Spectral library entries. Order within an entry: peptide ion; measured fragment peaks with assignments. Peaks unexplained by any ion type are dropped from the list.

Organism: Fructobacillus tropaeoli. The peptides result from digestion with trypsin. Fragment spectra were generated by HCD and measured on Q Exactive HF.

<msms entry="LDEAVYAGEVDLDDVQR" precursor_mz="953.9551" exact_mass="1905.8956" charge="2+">
<masses>72.0813 84.0449 86.0969 101.0712 102.0552 136.0754 143.1176 171.1123 173.0918 175.1183 201.0865 201.1232 228.1336 229.1180 245.0752 258.1094 263.1394 292.1298 300.1554 303.1759 316.1131 328.1853 334.1753 358.1619 402.2438 411.1873 415.1801 429.1982 517.2736 528.2649 745.3865</masses>
<heights>0.416 0.120 0.759 0.181 0.080 0.345 0.074 0.136 0.217 0.222 0.338 0.200 0.119 0.793 0.123 0.096 0.106 0.099 0.197 0.162 0.853 0.090 0.158 0.500 0.257 0.115 0.526 1.000 0.242 0.166 0.120</heights>
<assignment>"imm V" "imm E-18" "imm L/I" "imm Q" "imm E" "imm Y" "int(AV-28)" "int(AV)" "int(EA-28)" "y1" "int(EA)" "a2" "int(VQ)" "b2" "int(DE)" "int(AGE)" "int(VY)" "int(YAG)" "int(EAV)" "y2" "int(DEA)" "int(VDL)" "int(AVY)" "b3" "y3" "b4-18" "int(DEAV)" "b4" "y4" "b5" "y6"</assignment>
</msms>
Match probability: 0.99